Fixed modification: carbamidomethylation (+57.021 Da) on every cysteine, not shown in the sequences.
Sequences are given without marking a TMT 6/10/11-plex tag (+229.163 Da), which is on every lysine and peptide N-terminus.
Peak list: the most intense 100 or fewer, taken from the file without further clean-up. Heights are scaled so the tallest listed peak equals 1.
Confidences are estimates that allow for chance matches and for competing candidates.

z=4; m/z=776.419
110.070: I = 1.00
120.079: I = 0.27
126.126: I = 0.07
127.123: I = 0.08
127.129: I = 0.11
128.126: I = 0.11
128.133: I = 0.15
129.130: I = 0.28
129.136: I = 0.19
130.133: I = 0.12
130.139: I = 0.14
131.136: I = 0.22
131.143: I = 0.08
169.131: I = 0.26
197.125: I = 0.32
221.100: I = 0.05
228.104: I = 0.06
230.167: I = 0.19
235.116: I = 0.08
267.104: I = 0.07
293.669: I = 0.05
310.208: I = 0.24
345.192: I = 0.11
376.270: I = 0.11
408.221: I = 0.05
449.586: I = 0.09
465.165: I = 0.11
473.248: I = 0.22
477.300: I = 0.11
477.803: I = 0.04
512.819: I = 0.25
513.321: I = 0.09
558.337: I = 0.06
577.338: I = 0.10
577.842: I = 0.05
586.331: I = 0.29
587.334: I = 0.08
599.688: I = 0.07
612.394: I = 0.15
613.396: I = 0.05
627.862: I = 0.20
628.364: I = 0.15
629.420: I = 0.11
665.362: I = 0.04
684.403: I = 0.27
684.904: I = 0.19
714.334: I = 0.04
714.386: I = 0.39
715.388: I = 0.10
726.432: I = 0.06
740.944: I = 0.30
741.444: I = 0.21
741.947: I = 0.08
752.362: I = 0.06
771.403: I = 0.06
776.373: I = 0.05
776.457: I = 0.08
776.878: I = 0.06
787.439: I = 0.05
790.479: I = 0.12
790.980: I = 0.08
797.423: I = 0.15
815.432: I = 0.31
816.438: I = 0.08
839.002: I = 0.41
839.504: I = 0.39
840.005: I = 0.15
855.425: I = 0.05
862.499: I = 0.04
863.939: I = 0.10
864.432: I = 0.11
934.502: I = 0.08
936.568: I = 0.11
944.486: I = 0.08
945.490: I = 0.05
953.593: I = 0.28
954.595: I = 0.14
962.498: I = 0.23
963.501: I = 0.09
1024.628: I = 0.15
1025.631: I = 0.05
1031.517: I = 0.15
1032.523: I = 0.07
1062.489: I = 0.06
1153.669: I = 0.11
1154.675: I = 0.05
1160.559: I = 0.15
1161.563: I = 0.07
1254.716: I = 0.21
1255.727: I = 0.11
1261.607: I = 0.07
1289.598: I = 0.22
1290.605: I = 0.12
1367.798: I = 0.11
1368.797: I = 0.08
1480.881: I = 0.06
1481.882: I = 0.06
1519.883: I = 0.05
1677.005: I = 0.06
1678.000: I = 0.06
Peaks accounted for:
376.270 → y1
629.420 → y3
953.593 → y6
477.300 → y6++
1024.628 → y7
512.819 → y7++
1153.669 → y8
577.338 → y8++
1254.716 → y9
627.862 → y9++
1367.798 → y10
684.403 → y10++
1480.881 → y11
740.944 → y11++
790.479 → y12++
1677.005 → y13
839.002 → y13++
345.192 → b1
473.248 → b2
586.331 → b3
714.386 → b4
815.432 → b5
962.498 → b6
1031.517 → b7
1160.559 → b8
1289.598 → b9
612.394 → y3-NH3
726.432 → y4-NH3
936.568 → y6-NH3
797.423 → b5-H2O
944.486 → b6-H2O
558.337 → a3
787.439 → a5
934.502 → a6
1261.607 → a9
169.131 → int PV-CO
197.125 → int PV
235.116 → int HP
267.104 → int EH
310.208 → int PVL
465.165 → int S[Dehydrated]EEH
110.070 → immonium H
120.079 → immonium F
230.167 → whole tag
126.126 → reporter ion
127.123 → reporter ion
127.129 → reporter ion
128.126 → reporter ion
128.133 → reporter ion
129.130 → reporter ion
129.136 → reporter ion
130.133 → reporter ion
130.139 → reporter ion
131.136 → reporter ion
131.143 → reporter ion
477.803 → y6++ 13C
513.321 → y7++ 13C
577.842 → y8++ 13C
587.334 → b3 13C
613.396 → y3-NH3 13C
628.364 → y9++ 13C
684.904 → y10++ 13C
715.388 → b4 13C
741.444 → y11++ 13C
741.947 → y11++ 13C2
790.980 → y12++ 13C
816.438 → b5 13C
839.504 → y13++ 13C
840.005 → y13++ 13C2
945.490 → b6-H2O 13C
954.595 → y6 13C
963.501 → b6 13C
1025.631 → y7 13C
1032.523 → b7 13C
1154.675 → y8 13C
1161.563 → b8 13C
1255.727 → y9 13C
1290.605 → b9 13C
1368.797 → y10 13C
1481.882 → y11 13C
1678.000 → y13 13C
Top hit: DQLQTFS[Dehydrated]EEHPVLLTEAPLNPRK
Match confidence: 70%
Could also be: DQLQTFSE[Dehydrated]EHPVLLTEAPLNPRK (confidence 15%); DQLQTFSEE[Dehydrated]HPVLLTEAPLNPRK (confidence 5%)
Same sequence; the site is what is uncertain.
Measured neutral mass: 3101.647 Da

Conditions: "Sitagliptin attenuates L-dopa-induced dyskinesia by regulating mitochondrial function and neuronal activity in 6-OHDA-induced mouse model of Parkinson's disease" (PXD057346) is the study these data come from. The sample was prepared from Mus musculus. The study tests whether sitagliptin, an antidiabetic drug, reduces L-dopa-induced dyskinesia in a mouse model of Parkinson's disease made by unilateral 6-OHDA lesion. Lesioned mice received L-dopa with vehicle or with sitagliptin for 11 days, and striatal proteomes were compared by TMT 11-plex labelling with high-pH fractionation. Conditions of this sample: run type: fraction series; material: striatum; mixed conditions: vehicle + L-dopa and sitagliptin + L-dopa; fraction: fraction 09. Proteolysis: trypsin. Fragment spectra were generated by HCD and measured on Orbitrap Exploris 240.